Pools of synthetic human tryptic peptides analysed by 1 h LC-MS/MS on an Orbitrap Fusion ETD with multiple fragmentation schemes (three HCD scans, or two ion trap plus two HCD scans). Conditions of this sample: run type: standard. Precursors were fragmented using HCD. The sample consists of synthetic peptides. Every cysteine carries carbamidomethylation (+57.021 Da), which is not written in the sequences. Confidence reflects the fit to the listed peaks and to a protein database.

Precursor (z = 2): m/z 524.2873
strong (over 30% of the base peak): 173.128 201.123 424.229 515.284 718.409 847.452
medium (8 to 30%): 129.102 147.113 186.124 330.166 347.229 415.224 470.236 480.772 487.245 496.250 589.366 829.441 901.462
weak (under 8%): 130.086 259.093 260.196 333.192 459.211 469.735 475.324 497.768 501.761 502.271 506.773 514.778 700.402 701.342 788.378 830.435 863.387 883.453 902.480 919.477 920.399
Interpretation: SLEENKSLK, confident, 99%
Modifications: none | Formula: C44H78N12O17 | Precursor error: -0.7 ppm | Share of listed intensity explained: 84% | Bond coverage: 8 of 8 | Stretches of unproven order: none
Ions assigned: y1+ +K = 147.11 | y2+ +L = 260.20 | y3+ +S = 347.23 | y4+ +K = 475.32 | y5+ +N = 589.37 | y6+ +E = 718.41 | y7+ +E = 847.45 | y7++ = 424.23 | y8++ +L = 480.77 | b2+ +SL = 201.12 | b3+ +E = 330.17 | b4+ +E = 459.21 | b6+ +NK = 701.34 | b7+ +S = 788.38 | b8+ +L = 901.46 | y1-H2O+ = 129.10 | y1-NH3+ = 130.09 | y6-H2O+ = 700.40 | y7-H2O+ = 829.44 | y7-H2O++ = 415.22 | b8-H2O+ = 883.45 | a2+ = 173.13 | p-H2O++ = 515.28 | internal EE = 259.09